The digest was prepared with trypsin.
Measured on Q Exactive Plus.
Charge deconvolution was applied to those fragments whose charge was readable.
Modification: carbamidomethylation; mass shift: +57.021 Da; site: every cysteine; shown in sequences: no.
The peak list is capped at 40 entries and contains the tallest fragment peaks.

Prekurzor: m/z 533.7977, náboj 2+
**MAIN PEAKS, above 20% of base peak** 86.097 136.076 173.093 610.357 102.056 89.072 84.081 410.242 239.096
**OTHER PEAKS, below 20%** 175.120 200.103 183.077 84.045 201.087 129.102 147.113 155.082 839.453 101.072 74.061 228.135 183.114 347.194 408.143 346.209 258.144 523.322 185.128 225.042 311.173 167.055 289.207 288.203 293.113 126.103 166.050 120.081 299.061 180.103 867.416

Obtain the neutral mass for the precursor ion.
1065.581 Da [(m/z − 1.00728) × 2].

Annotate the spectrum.
74.06 = imm. T; 84.05 = imm. Q-NH3; 86.10 = imm. L/I; 101.07 = imm. Q; 185.13 = y1; 228.14 = b2; 311.17 = b3-H2O; 410.24 = y3; 523.32 = y4; 610.36 = y5; 839.45 = y7

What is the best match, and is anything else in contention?
LNTQSLPQR[Label:13C(6)15N(4)] - 99%

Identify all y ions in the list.
y1, y3, y4, y5 and y7.

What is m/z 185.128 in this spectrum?
Assignment for m/z 185.128: y1, i.e. the last residue (R), charge 1+.

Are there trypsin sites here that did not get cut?
It has none.

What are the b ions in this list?
b2.